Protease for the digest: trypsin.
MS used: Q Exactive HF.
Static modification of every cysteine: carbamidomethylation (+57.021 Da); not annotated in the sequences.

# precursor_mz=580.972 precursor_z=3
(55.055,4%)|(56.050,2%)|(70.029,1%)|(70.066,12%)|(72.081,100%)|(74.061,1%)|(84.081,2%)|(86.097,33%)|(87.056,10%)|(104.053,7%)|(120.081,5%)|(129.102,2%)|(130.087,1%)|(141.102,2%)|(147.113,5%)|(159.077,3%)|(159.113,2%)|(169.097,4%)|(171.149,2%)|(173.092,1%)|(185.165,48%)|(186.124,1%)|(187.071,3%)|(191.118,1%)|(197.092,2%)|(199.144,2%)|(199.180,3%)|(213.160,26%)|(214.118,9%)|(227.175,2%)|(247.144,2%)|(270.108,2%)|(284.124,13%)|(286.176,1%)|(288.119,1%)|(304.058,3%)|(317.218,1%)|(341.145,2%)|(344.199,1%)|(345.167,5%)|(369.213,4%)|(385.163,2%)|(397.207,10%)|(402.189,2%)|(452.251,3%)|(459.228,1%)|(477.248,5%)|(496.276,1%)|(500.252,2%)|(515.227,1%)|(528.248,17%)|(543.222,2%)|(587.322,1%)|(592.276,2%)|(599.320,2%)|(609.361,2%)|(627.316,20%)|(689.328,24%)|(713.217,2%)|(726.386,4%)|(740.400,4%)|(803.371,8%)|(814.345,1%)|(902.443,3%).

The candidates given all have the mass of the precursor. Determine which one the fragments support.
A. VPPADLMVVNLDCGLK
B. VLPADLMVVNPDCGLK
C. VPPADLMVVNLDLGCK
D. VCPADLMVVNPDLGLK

Answer: B, VLPADLMVVNPDCGLK. In terms of matched b and y ions, the counts are 6 for A, 15 for B, 4 for C and 5 for D.

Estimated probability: 99%
Labelled peaks: {"imm P": 70.066, "imm V": 72.081, "y1 2+": 74.061, "imm K-NH3": 84.081, "imm L/I": 86.097, "imm N": 87.056, "imm M": 104.053, "y1-H2O": 129.102, "y1-NH3": 130.087, "internal PA-CO": 141.102, "y1": 147.113, "internal AD-CO": 159.077, "y3 2+": 159.113, "internal PA": 169.097, "internal VV-CO": 171.149, "a2": 185.165, "internal VN-CO": 186.124, "internal AD": 187.071, "internal VV": 199.144, "b2": 213.160, "internal VN": 214.118, "internal PAD": 284.124, "y3": 317.218, "internal LMV": 344.199, "y6 2+": 345.167, "internal LPAD": 397.207, "y7 2+": 402.189, "internal DLMV": 459.228, "y4": 477.248, "b5": 496.276, "internal PADLM": 528.248, "internal PDCGL": 543.222, "y5": 592.276, "b6": 609.361, "internal PADLMV": 627.316, "y6": 689.328, "b7": 740.400, "y7": 803.371, "y8": 902.443}